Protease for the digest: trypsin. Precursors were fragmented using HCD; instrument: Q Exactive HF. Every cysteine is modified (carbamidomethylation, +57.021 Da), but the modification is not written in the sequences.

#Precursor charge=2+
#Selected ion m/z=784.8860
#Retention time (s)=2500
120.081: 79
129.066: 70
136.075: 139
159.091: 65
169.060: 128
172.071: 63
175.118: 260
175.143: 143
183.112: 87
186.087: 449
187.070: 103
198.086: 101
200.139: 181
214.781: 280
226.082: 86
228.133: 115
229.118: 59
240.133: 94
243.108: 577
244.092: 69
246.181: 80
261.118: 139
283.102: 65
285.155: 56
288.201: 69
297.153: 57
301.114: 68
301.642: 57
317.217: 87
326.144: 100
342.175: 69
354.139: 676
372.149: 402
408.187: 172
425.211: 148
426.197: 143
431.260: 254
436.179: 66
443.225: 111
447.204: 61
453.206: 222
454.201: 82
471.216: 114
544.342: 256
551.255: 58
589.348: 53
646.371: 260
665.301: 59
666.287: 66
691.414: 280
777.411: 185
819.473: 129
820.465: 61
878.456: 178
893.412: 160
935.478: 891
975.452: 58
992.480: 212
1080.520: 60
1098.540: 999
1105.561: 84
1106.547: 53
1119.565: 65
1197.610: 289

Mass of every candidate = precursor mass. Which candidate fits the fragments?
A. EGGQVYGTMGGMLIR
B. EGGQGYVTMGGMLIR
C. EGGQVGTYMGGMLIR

Option A. For the b and y ions, the match counts are 13 for A, 10 for B and 11 for C.

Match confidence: 0.99
Peak assignments: [(136.075, "imm(Y)"), (169.060, "b2-H2O"), (175.118, "y1"), (186.087, "internal-GQ"), (187.070, "b2"), (200.139, "internal-QV-CO"), (226.082, "b3-H2O"), (228.133, "internal-QV"), (243.108, "internal-GGQ"), (244.092, "b3"), (285.155, "internal-GQV"), (288.201, "y2"), (342.175, "internal-GGQV"), (354.139, "b4-H2O"), (372.149, "b4"), (443.225, "a5"), (453.206, "b5-H2O"), (471.216, "b5"), (589.348, "y5"), (646.371, "y6"), (777.411, "y7"), (878.456, "y8"), (935.478, "y9"), (1080.520, "y10-H2O"), (1098.540, "y10"), (1197.610, "y11")]